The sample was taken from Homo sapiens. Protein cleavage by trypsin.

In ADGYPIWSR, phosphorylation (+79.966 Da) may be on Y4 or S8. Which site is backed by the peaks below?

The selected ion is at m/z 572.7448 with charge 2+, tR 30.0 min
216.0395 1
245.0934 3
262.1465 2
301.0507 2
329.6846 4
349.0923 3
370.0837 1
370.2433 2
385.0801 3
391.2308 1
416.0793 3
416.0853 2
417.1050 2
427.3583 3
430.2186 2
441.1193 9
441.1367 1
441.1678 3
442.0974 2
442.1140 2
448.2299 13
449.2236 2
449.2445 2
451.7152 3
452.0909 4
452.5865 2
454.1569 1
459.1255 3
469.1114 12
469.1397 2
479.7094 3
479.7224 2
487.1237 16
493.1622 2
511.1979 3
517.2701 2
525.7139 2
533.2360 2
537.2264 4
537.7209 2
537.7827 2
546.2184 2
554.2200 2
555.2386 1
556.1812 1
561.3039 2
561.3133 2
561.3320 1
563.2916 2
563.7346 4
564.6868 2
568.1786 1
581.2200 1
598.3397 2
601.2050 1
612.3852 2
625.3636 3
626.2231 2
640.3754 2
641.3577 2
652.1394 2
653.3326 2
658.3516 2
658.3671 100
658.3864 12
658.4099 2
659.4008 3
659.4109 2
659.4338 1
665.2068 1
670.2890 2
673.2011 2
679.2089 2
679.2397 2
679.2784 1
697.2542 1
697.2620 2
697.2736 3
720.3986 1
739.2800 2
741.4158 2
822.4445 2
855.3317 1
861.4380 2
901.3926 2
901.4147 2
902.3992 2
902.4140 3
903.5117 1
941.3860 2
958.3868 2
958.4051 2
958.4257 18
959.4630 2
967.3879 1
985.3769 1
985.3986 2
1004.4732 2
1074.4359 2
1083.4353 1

Y4 bears the modification, and the peptide is ADGY[+79.9663]PIWSR. Localization to Y4 is in line with y3 at 448.2299, b4 at 487.1237 and y5 at 658.3671; localization to S8 is not.

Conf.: 99%
Fragment matches:
262.1465 → y2
329.6846 → y5(2+)
416.0853 → internal DGY[+79.9663]
430.2186 → y3-H2O
448.2299 → y3
459.1255 → a4
469.1114 → b4-H2O
479.7094 → y7(2+)
487.1237 → b4
511.1979 → internal GY[+79.9663]PI
537.2264 → y8(2+)
561.3133 → y4
563.7346 → precursor-H2O(2+)
658.3671 → y5
679.2397 → b6-H2O
697.2620 → b6
901.3926 → y6
902.3992 → y6 isotope
941.3860 → y7-NH3
958.4257 → y7